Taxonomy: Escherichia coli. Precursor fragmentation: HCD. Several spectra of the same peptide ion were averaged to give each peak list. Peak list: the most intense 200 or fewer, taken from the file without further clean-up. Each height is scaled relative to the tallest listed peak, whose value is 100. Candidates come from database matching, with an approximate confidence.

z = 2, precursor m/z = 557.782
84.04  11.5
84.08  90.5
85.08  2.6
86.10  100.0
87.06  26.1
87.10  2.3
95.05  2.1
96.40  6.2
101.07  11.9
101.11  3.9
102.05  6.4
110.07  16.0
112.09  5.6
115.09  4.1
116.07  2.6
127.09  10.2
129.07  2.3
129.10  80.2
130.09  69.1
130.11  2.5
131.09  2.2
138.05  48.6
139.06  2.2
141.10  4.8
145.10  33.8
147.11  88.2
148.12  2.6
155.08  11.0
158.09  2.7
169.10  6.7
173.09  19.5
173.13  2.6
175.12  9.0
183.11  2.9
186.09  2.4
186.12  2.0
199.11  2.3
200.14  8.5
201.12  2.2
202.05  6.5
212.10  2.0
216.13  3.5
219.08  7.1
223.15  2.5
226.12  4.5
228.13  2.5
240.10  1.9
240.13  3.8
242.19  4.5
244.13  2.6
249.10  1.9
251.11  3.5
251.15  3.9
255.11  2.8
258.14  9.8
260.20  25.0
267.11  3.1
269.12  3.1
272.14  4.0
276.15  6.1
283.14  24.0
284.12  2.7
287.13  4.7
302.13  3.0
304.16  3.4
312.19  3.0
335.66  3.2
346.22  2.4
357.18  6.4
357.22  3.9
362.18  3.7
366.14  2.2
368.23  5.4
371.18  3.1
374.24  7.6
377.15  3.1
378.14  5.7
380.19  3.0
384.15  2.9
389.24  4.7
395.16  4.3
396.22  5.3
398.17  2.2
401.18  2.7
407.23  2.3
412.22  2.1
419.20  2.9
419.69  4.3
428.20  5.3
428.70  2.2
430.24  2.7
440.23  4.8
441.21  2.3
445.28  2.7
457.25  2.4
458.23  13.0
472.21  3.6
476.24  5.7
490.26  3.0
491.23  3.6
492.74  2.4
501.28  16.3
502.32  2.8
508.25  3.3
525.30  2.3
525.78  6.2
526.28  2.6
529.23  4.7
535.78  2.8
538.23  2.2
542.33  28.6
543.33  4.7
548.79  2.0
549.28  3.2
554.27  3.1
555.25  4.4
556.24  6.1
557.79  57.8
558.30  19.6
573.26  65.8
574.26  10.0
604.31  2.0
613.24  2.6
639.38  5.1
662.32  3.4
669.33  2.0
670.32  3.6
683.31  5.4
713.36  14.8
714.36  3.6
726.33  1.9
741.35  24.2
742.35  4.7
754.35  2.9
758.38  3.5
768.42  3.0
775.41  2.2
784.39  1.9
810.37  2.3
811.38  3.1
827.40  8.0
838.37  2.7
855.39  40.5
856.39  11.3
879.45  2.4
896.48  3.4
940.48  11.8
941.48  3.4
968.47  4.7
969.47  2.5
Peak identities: 147.11 = y(1) +K, 276.15 = y(2) +E, 389.24 = y(3) +L, 502.32 = y(4) +L, 639.38 = y(5) +H, 768.42 = y(6) +E, 896.48 = y(7) +Q, 219.08 = b(2) +AM(+15.99), 613.24 = b(5) +QEH, 726.33 = b(6) +L, 129.10 = y(1)-H2O, 130.09 = y(1)-NH3, 258.14 = y(2)-H2O, 879.45 = y(7)-NH3, 440.23 = y(7)-NH3^2, 155.08 = b(2)-CH4SO, 283.14 = b(3)-CH4SO, 662.32 = b(6)-CH4SO, 775.41 = b(7)-CH4SO, 525.78 = precursor-CH4SO^2, 362.18 = int(EHL-H2O), 377.15 = int(QEH-H2O), 380.19 = int(EHL), 395.16 = int(QEH), 508.25 = int(QEHL), 84.04 = Imm-E-H2O, 84.08 = Imm-K-NH3, 86.10 = Imm-L/I, 101.07 = Imm-Q, 101.11 = Imm-K, 102.05 = Imm-E, 110.07 = Imm-H, 85.08 = Imm-K-NH3 M+1, 87.10 = Imm-L/I M+1, 130.11 = y(1)-H2O M+1, 131.09 = y(1)-NH3 M+1, 148.12 = y(1) M+1, 526.28 = precursor-CH4SO^2 M+1
Proposed sequence: AM(+15.99)QEHLLEK
P(correct): 99%
Mods: oxidation on M2; Elemental formula: C47H79N13O16S; Calculated mass: 1113.5488 Da; Intensity explained: 43%; Cleavages seen: 7 of 8; Order taken from the database: A1-M2